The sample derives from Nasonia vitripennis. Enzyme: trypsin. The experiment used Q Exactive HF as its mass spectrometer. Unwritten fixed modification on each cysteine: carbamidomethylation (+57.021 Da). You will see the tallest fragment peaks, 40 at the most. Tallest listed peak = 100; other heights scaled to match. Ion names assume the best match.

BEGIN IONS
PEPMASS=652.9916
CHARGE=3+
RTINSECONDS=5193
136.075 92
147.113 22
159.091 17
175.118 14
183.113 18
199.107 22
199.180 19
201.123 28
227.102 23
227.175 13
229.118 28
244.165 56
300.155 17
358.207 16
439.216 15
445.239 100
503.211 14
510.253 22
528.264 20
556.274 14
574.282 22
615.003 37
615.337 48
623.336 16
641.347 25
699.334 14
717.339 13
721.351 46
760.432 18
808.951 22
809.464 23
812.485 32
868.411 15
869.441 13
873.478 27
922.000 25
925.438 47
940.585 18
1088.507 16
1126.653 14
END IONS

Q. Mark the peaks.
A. 147.113 (y1), 445.239 (y4), 574.282 (y5), 721.351 (y6), 868.411 (y7), 925.438 (y8), 1088.507 (y9), 229.118 (b2), 528.264 (b5), 641.347 (b6), 556.274 (y5-H2O), 439.216 (b4-H2O), 510.253 (b5-H2O), 623.336 (b6-H2O), 201.123 (a2), 199.107 (EP-CO internal), 227.102 (EP internal), 300.155 (LDA internal), 136.075 (immonium Y)

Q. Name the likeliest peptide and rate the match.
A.
1. EVLDALVEYGFFEPNSK (99%)
Likely also present: IPEFETLWKDLLLNPK, 3+, precursor 652.70. Ions: 244.165 (y2), 358.207 (y3), 717.339 (b6), 812.485 (y7), 940.585 (y8), 1126.653 (y9)